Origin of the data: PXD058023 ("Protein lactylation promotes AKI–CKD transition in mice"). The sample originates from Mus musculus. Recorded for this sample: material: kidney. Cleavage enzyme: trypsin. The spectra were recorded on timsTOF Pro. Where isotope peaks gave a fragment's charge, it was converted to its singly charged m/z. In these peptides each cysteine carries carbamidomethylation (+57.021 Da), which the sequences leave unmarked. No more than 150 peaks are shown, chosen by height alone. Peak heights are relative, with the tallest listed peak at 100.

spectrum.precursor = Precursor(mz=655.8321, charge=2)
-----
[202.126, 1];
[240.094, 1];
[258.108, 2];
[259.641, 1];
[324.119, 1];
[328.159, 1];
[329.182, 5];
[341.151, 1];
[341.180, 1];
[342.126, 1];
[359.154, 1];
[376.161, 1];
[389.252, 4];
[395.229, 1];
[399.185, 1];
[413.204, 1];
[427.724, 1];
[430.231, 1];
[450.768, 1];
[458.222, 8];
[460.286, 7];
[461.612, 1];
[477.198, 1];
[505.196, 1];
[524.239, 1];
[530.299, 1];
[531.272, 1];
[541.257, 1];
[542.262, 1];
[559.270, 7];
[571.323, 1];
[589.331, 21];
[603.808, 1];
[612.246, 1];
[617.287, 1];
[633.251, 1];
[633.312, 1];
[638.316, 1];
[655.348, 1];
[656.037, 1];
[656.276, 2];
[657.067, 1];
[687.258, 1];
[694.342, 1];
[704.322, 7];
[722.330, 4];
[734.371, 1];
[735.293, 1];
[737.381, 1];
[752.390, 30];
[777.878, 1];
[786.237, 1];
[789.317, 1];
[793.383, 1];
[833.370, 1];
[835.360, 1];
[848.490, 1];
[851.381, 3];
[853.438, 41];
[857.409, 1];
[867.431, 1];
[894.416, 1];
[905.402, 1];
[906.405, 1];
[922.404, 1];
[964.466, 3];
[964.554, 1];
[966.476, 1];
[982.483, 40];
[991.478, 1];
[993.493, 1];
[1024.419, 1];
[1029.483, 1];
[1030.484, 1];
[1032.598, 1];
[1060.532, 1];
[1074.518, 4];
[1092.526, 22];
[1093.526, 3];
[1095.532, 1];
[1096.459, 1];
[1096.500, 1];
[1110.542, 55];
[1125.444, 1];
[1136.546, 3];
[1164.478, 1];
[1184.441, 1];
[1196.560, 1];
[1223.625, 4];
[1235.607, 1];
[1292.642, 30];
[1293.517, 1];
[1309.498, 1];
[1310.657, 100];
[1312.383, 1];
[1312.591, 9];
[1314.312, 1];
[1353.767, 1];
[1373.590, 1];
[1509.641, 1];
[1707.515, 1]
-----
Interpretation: VVSDGTSFEK(+86.04)R
Probability: 40%
Precursor neutral mass: 1309.650 Da
Interpreted peaks:
y2: 389.252
y5: 752.390
y6: 853.438
b5: 458.222
b6: 559.270
b9: 922.404
b10: 1136.546
y5-H2O: 734.371
b6-H2O: 541.257
a5: 430.231
a6: 531.272
a9: 894.416
precursor: 1310.657
internal-VSDG: 359.154